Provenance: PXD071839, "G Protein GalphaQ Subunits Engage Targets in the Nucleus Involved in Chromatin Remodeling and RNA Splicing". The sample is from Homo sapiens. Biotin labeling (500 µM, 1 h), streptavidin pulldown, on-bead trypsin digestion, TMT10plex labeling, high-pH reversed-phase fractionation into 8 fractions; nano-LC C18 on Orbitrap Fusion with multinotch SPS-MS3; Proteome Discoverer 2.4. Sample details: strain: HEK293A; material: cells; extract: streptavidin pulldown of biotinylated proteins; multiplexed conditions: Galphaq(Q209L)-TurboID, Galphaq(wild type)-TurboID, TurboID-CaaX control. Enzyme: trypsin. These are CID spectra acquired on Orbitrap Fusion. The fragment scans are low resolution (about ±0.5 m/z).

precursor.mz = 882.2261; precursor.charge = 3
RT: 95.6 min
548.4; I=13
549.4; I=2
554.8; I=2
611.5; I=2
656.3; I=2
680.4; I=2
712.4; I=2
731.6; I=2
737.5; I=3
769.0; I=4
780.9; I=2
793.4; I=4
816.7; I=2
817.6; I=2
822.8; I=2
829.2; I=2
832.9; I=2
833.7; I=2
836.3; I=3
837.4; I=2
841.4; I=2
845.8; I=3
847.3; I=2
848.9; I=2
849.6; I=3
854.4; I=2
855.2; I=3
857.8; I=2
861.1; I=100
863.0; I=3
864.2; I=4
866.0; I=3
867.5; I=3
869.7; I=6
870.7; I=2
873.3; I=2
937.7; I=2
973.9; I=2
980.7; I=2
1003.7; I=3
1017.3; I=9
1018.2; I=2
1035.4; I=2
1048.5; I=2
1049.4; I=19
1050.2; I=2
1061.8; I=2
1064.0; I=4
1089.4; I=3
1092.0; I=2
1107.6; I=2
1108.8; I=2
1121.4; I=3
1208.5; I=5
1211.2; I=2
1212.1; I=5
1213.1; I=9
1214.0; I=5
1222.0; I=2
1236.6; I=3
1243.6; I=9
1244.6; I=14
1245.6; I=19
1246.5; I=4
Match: (tmtpro)-VK(tmtpro)TPEM(ox)IIQK(tmtpro)PK(tmtpro)
Est. probability: 0.99
Chemical formula: C96[13C]28H214N20[15N]8O30S | Share of listed intensity explained: 13% | Cleavages seen: 4 of 11 | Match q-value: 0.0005 | From protein: Neuroblast differentiation-associated protein AHNAK (AHNAK, Q09666) | Residues: 488-499 | Protein's organism: Homo sapiens | Neutral mass: 2643.656 Da | Order not fixed by the main ion series: K2-T3, P4-I8, Q9-K10, P11-K12
Labelled peaks: y2+ 548.4, y11++ 1121.4, b3+ 937.7, b8++ 769.0, b10++ 1049.4, y2+ 13C 549.4